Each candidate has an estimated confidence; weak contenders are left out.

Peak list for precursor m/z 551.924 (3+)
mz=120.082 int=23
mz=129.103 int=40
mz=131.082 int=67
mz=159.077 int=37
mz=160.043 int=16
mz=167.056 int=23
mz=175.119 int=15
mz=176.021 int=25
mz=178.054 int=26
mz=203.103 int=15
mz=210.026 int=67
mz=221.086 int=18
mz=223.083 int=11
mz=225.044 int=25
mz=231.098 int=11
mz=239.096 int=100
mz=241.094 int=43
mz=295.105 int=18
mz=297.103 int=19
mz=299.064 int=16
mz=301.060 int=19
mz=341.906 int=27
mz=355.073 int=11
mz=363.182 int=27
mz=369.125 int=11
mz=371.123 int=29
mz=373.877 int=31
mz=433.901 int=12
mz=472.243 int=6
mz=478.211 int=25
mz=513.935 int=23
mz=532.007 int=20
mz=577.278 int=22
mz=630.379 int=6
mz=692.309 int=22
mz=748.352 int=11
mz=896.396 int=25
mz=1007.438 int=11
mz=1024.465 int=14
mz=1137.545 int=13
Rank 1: SADDKLQGFDVDMGR (0.99)
PTMs: none; Elemental formula: C68H108N20O26S; Monoisotopic mass: 1652.7464 Da; Intensity explained: 36%; Bonds covered: 9 of 14; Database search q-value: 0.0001
Marked peaks: 131.082 a2, 159.077 b2, 371.123 b4-H2O, 363.182 y3, 896.396 y8, 478.211 y4, 120.082 Imm-F, 692.309 y6, 577.278 y5, 175.119 y1, 1024.465 y9, 1137.545 y10, 748.352 y13^2+, 231.098 y4-NH3^2+, 1007.438 y9-NH3, 472.243 int. DDKL

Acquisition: Digested with trypsin. MS instrument: Q Exactive.